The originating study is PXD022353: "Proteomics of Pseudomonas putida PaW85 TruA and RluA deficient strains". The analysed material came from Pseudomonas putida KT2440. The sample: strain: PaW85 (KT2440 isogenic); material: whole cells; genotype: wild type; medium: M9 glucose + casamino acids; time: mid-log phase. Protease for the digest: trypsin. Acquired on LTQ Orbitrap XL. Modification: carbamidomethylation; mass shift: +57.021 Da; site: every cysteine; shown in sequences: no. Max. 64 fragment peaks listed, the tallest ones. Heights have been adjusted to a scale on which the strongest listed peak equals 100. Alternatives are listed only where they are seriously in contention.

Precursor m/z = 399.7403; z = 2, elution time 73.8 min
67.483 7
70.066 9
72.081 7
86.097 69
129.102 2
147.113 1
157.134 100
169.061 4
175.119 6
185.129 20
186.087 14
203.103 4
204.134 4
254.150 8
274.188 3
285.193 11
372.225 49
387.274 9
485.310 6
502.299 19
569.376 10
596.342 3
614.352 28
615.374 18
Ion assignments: Imm-P = 70.066, Imm-L/I = 86.097, y1-H2O = 129.102, y1 = 147.113, a2 = 157.134, b2 = 185.129, y2 = 204.134, y4 = 372.225, y5 = 485.310, y6-H2O = 596.342, y6 = 614.352
Rank 1: AIELPAGK
P(correct): 99%
Mods: none; Calculated mass: 797.4647 Da; Matched intensity: 71%; Bond coverage: 5 of 7; From protein: Transporter (PP_2380, Q88KB0); Taxon: Pseudomonas putida; Precursor neutral mass: 797.466 Da